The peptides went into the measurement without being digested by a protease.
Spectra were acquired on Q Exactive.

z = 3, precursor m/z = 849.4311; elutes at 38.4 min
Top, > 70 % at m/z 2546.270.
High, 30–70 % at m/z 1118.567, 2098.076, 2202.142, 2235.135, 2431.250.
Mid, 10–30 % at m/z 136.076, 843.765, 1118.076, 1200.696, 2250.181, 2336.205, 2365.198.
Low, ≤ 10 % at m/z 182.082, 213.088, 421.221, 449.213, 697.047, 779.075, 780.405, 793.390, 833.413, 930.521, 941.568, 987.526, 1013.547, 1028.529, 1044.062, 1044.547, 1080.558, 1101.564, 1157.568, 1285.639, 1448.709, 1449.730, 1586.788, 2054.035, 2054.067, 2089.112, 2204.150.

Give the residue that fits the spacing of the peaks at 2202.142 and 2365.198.
Taking the difference yields 163.056, in agreement with tyrosine (Y), residue mass 163.063.

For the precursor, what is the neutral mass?
M = (m/z − 1.00728) × 3 = 2545.271 Da.

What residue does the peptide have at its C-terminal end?
Tyrosine (Y).

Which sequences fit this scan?
DPVHGDVIKHYKIRSLDNGGYY (firm, 99%)

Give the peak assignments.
{"Y immonium": 136.08, "y1": 182.08, "b2": 213.09, "a4": 421.22, "b4": 449.21, "y13(2+)": 793.39, "b8": 833.41, "prec-NH3(3+)": 843.77, "b17(2+)": 987.53, "b18(2+)": 1044.55, "b10-H2O": 1080.56, "b20(2+)": 1101.56, "y19(2+)": 1118.08, "y10": 1157.57, "y11": 1285.64, "y12": 1448.71, "y18": 2098.08, "b20": 2202.14, "y19": 2235.14, "b21": 2365.20, "y21": 2431.25, "prec": 2546.27}

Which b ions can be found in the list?
b2, b4, b8, b17, b18, b20 and b21.

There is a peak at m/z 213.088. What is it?
The peak at m/z 213.088 is assigned to b2, which represents the first 2 residues (DP), charge 1+.

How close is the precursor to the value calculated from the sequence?
By calculation the m/z is 849.4311, which means an error of 0.0 ppm.